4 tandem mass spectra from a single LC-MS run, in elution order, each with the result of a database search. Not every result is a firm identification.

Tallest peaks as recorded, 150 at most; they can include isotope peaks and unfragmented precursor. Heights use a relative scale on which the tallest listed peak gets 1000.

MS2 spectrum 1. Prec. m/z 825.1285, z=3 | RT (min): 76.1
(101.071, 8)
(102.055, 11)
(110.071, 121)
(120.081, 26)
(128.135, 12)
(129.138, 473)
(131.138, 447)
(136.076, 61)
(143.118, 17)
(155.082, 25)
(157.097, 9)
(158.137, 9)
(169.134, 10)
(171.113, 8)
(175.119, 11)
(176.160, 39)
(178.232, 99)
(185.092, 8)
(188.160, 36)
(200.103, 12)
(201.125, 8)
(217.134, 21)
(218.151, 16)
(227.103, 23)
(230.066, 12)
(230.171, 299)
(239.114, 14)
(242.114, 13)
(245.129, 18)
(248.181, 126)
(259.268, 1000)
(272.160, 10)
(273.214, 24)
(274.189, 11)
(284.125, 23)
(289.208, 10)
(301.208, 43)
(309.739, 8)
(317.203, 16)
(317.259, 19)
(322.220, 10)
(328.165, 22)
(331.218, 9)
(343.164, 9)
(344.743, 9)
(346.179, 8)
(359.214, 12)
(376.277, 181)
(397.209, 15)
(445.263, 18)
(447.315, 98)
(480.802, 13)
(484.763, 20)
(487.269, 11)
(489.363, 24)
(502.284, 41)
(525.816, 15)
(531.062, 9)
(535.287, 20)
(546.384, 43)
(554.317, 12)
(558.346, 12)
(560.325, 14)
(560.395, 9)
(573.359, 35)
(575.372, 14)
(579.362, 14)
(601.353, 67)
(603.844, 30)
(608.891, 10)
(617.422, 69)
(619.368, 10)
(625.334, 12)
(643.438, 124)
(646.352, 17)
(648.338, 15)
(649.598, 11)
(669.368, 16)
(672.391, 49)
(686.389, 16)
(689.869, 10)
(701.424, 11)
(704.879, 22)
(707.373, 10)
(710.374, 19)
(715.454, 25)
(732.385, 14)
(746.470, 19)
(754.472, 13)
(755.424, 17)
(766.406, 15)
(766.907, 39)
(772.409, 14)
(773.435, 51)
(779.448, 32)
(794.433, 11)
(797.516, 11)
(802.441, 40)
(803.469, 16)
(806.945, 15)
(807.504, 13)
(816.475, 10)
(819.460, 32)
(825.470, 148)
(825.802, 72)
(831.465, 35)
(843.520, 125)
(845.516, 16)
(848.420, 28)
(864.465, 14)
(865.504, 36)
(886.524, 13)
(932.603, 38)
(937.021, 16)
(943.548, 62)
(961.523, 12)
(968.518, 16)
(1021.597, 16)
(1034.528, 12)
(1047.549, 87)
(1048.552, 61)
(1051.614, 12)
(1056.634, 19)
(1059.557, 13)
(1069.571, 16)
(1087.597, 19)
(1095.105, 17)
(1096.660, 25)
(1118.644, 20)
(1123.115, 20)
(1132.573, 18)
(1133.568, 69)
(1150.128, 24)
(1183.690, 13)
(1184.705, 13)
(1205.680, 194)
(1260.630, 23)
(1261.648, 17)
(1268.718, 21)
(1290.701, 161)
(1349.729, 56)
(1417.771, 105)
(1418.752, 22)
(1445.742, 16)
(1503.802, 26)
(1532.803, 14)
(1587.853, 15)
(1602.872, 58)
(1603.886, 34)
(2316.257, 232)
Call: no peptide assigned

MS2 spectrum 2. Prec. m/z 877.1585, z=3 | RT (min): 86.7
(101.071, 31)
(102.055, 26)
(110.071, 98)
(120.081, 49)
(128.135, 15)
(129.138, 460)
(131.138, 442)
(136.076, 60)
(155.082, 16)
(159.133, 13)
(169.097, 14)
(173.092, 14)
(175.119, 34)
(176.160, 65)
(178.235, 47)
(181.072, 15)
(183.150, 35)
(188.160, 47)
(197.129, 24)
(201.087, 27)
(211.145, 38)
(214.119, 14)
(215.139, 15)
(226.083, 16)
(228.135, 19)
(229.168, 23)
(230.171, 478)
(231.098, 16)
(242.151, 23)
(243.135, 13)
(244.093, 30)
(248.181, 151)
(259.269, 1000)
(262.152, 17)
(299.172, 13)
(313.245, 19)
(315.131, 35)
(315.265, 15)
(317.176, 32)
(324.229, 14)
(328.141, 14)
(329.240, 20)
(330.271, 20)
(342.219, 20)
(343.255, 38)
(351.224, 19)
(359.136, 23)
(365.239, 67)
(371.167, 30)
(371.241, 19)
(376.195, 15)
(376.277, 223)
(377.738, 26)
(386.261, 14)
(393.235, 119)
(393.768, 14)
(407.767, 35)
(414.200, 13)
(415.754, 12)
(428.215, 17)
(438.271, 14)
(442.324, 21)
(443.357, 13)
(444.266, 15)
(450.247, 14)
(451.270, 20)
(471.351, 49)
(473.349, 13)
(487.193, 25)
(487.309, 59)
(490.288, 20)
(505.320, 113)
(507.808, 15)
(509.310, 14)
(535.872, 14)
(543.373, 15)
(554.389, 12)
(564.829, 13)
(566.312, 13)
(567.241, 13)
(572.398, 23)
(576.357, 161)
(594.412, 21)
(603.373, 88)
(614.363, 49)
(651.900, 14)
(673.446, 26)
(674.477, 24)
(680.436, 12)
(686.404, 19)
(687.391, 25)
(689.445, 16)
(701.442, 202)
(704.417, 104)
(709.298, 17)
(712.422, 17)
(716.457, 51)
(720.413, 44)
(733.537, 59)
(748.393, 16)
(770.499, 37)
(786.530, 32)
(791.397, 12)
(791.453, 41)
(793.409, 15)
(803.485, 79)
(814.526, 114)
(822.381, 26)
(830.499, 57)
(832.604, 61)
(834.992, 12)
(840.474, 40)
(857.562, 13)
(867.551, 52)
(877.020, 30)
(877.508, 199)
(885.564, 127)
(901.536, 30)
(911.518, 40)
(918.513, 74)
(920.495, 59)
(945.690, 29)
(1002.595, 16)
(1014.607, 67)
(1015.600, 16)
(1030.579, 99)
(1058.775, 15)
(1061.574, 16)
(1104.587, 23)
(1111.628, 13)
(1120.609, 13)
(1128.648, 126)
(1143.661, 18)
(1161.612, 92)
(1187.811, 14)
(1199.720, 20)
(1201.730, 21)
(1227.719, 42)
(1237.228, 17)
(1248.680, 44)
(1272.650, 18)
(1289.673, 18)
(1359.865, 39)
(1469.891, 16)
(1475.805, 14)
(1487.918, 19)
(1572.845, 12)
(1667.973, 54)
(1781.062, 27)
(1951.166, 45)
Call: K(tmt)LTELAENVLQGWDVQAEK(tmt)
Estimated confidence: 99%
Competing matches: none in contention
Precursor mass error: +0.3 ppm
Source protein: Spore coat protein I (cotI, O34656)
Taxon: Bacillus subtilis
Peak assignments:
y1+ +K(tmt): 376.277
y2+ +E: 505.320
y3+ +A: 576.357
y4+ +Q: 704.417
y5+ +V: 803.485
y6+ +D: 918.513
y7+ +W: 1104.587
y8+ +G: 1161.612
y9+ +Q: 1289.673
b2+ +K(tmt)L: 471.351
b3+ +T: 572.398
b4+ +E: 701.442
b4++: 351.224
b5+ +L: 814.526
b5++: 407.767
b6+ +A: 885.564
b7+ +E: 1014.607
b7++: 507.808
b8+ +N: 1128.648
b8++: 564.829
b9+ +V: 1227.719
b9++: 614.363
y2-H2O+: 487.309
y4-H2O+: 686.404
y4-NH3+: 687.391
y9-NH3+: 1272.650
b3-H2O+: 554.389
b4-H2O++: 342.219
b6-H2O+: 867.551
b8-NH3+: 1111.628
a1+: 330.271
a2+: 443.357
a4+: 673.446
a5+: 786.530
a9+: 1199.720
int. LQG: 299.172
int. AEN: 315.131
int. GWD: 359.136
int. AENV: 414.200
int. LAEN: 428.215
int. QGWD: 487.193
imm. Q: 101.071
imm. E: 102.055
whole tag: 230.171
reporter: 128.135
reporter: 129.138
reporter: 131.138

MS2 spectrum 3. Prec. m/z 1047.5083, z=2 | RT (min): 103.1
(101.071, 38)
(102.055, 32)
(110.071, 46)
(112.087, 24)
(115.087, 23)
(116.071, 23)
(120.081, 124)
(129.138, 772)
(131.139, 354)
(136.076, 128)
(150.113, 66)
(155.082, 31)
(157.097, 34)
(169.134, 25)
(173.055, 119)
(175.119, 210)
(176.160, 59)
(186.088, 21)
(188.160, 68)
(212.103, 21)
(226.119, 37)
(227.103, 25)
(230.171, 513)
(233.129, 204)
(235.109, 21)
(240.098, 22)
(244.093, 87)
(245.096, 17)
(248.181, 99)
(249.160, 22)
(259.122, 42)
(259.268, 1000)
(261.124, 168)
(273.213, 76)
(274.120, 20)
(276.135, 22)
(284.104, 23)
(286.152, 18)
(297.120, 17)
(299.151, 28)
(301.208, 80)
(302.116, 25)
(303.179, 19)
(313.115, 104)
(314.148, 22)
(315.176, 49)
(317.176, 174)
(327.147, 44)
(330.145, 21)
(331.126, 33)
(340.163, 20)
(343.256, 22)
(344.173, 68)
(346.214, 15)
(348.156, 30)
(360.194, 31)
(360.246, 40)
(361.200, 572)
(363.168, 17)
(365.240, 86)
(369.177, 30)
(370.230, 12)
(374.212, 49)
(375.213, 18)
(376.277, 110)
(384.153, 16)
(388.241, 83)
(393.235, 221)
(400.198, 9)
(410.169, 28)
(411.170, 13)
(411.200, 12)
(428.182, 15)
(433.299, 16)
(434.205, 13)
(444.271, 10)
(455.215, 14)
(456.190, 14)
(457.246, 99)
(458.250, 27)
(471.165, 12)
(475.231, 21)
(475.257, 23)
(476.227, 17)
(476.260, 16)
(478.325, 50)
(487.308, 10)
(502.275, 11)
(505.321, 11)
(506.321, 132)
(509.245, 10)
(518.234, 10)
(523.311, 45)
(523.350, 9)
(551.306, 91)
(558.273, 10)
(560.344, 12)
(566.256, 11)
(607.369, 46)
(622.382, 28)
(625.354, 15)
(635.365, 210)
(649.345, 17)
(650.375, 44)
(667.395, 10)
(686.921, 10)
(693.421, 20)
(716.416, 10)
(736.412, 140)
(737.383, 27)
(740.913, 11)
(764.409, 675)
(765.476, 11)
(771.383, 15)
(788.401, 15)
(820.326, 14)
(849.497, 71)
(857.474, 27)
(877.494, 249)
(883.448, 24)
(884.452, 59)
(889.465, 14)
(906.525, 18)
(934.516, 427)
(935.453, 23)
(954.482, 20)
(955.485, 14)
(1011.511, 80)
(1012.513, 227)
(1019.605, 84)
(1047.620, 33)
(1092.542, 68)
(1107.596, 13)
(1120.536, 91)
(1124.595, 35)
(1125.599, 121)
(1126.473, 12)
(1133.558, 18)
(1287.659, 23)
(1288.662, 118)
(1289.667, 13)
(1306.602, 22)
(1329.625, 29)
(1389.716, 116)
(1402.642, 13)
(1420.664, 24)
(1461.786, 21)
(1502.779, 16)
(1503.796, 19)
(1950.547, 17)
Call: (tmt)-ASYVDHW(diox)WNVVDWR
Estimated confidence: 85%
Competing matches: something else (prob. 15%)
Precursor mass error: +3.0 ppm
Source protein: Probable superoxide dismutase [Fe] (sodF, O35023)
Taxon: Bacillus subtilis
Peak assignments:
y1+ +R: 175.119
y2+ +W: 361.200
y3+ +D: 476.227
y6+ +NVV: 788.401
y9+ +HW(diox)W: 1329.625
b1+ +(tmt)-A: 301.208
b2+ +S: 388.241
b3+ +Y: 551.306
b4+ +V: 650.375
b7+ +DHW(diox): 1120.536
b8+ +W: 1306.602
b9+ +N: 1420.664
y2-NH3+: 344.173
y4-NH3+: 558.273
y6-NH3+: 771.383
b2-H2O+: 370.230
b6-H2O+: 884.452
b9-H2O+: 1402.642
a1+: 273.213
a2+: 360.246
a3+: 523.311
a4+: 622.382
a7+: 1092.542
imm. H: 110.071
imm. R-NH3: 112.087
imm. Y: 136.076
whole tag: 230.171
reporter: 129.138
reporter: 131.139

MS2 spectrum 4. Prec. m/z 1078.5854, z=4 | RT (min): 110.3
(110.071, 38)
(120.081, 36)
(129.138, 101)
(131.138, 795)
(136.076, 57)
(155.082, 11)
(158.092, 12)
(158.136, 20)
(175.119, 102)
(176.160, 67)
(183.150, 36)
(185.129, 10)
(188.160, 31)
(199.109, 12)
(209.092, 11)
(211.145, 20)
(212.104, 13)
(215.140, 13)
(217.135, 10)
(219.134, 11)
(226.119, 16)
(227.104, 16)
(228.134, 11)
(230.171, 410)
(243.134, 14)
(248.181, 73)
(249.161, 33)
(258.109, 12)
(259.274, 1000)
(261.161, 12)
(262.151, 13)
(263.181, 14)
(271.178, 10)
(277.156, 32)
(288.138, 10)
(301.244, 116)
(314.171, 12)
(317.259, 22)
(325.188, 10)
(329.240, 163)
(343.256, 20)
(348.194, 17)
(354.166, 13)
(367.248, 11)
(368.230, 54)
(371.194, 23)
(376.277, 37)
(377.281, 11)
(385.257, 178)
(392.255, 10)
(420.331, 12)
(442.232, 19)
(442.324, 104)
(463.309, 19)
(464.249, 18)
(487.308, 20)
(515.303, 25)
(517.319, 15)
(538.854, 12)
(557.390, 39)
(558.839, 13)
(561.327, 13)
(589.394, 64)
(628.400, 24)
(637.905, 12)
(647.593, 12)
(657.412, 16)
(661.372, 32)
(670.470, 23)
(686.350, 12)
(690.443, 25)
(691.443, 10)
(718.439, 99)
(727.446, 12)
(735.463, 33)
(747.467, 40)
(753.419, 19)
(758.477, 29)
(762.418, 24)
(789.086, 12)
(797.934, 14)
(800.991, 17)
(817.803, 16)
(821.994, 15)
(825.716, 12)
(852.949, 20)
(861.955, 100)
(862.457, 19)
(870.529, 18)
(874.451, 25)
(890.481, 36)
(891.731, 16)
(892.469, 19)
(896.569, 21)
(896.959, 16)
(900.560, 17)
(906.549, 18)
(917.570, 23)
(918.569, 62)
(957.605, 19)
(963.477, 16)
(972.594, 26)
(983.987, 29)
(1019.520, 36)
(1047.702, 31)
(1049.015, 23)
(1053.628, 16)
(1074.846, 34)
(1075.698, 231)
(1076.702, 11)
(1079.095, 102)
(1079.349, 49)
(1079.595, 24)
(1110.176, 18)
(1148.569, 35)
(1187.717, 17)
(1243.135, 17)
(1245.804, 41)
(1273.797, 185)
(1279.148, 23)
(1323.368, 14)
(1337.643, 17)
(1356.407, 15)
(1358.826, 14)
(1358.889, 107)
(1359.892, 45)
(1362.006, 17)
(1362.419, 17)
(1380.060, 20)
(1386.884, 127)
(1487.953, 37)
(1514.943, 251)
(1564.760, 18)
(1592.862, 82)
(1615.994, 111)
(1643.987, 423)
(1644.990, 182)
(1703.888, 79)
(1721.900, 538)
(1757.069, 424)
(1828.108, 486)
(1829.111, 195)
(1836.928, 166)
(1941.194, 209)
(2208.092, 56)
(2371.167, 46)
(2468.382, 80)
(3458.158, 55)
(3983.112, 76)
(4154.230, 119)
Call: (tmt)-VLFEK(tmt)PTIQELALYLEEN(deam)ESK(tmt)EEQTFEPIR
Estimated confidence: 90%
Competing matches: none in contention
Precursor mass error: -1.3 ppm
Source protein: Surfactin synthase subunit 2 (srfAB, Q04747)
Taxon: Bacillus subtilis
Peak assignments:
y1+ +R: 175.119
y3+ +PI: 385.257
y5+ +FE: 661.372
y6+ +T: 762.418
y7+ +Q: 890.481
y8+ +E: 1019.520
y9+ +E: 1148.569
y10++ +K(tmt): 753.419
y11+ +S: 1592.862
y12+ +E: 1721.900
y13+ +N(deam): 1836.928
y16+ +LEE: 2208.092
y17+ +Y: 2371.167
y29+: 3983.112
b1+ +(tmt)-V: 329.240
b2+ +L: 442.324
b3+ +F: 589.394
b4+ +E: 718.439
b5+ +K(tmt): 1075.698
b7+ +PT: 1273.797
b8+ +I: 1386.884
b9+ +Q: 1514.943
b10+ +E: 1643.987
b11+ +L: 1757.069
b12+ +A: 1828.108
b13+ +L: 1941.194
y1-NH3+: 158.092
y2-NH3+: 271.178
y3-H2O+: 367.248
y3-NH3+: 368.230
y12-H2O+: 1703.888
b7-H2O++: 628.400
b11-NH3++: 870.529
a1+: 301.244
a4+: 690.443
a5+: 1047.702
a7+: 1245.804
a8+: 1358.889
a10+: 1615.994
int. PI-CO: 183.150
int. LA: 185.129
int. PT: 199.109
int. EP-H2O: 209.092
int. PI: 211.145
int. TI: 215.140
int. EP: 227.104
int. EL: 243.134
int. LY-CO: 249.161
int. QE: 258.109
int. LF: 261.161
int. LY: 277.156
int. ELA: 314.171
int. ALY: 348.194
int. IQE: 371.194
int. QELA: 442.232
int. EK(tmt): 487.308
int. LFEK(tmt): 747.467
imm. F: 120.081
imm. Y: 136.076
whole tag: 230.171
reporter: 129.138
reporter: 131.138
a4+ isotope: 691.443
b5+ isotope: 1076.702
a8+ isotope: 1359.892
b10+ isotope: 1644.990
b12+ isotope: 1829.111

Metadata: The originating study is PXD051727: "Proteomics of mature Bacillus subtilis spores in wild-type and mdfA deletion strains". The specimen is from Bacillus subtilis PY79. Spores lysed in 8 M urea, reduced with TCEP, alkylated with chloroacetamide, digested with LysC and trypsin, C18 desalted, TMT10plex labelled, high-pH reversed-phase fractionated into 8 fractions; nano-UPLC C18 with Orbitrap Fusion Lumos HCD data-dependent acquisition. Sample conditions: strain: PY79; material: mature spores; extract: high pH reversed-phase peptide fraction; fraction: 5. Digestion protease: trypsin.